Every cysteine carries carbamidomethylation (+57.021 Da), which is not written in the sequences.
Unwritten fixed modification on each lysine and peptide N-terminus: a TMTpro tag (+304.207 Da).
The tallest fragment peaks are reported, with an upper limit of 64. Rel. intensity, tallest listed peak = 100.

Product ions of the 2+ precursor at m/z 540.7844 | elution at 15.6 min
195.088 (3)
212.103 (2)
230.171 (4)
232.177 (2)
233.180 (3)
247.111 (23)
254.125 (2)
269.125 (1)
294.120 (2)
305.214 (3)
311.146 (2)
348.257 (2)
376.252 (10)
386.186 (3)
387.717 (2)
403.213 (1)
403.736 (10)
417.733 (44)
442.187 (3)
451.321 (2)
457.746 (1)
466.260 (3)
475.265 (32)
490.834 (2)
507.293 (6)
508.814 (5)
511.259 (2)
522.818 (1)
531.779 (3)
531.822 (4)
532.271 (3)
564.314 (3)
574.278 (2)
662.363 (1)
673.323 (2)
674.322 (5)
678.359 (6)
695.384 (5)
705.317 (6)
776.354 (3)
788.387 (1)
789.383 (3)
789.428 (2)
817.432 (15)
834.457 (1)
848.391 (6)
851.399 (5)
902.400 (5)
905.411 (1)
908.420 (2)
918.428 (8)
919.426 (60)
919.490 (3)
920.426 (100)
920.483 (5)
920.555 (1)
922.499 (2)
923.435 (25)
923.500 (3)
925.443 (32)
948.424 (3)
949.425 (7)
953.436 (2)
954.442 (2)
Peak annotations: y2 (247.111) | y3 (403.213) | y5 (574.278) | y6 (705.317) | b1 (376.252) | b2 (507.293) | b3 (564.314) | b4 (678.359) | b5 (834.457) | b5^2 (417.733) | b6^2 (466.260) | y3-NH3 (386.186) | b5-NH3 (817.432) | b6-NH3^2 (457.746) | a1 (348.257) | prec-H2O^2 (531.779) | prec-NH3^2 (532.271) | tag ion (305.214)
Leading candidate: AMGNRPM (very strong, 98%)
Molecular formula: C38[13C]7H78N12[15N]2O12S2
Monoisotopic mass: 1079.5541 Da
Mass error: +0.2 ppm
Matched intensity: 27%
Bonds covered: 6 of 6
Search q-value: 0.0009
Precursor neutral mass: 1079.554 Da
Peptide ends: one end was not made by the enzyme
Residues the ladder does not order: none

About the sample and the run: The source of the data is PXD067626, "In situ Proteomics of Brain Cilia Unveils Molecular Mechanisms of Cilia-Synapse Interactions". The sample material stems from Mus musculus. Streptavidin bead enrichment of biotinylated proteins, on-bead trypsin digestion, TMTpro labelling, pooling, high-pH reversed-phase fractionation (6 or 12 fractions); nanoLC on Accucore C18 with FAIMS on Orbitrap Exploris 480 or Ascend, HCD MS2. Cleavage enzyme: trypsin. The spectra were recorded with HCD fragmentation.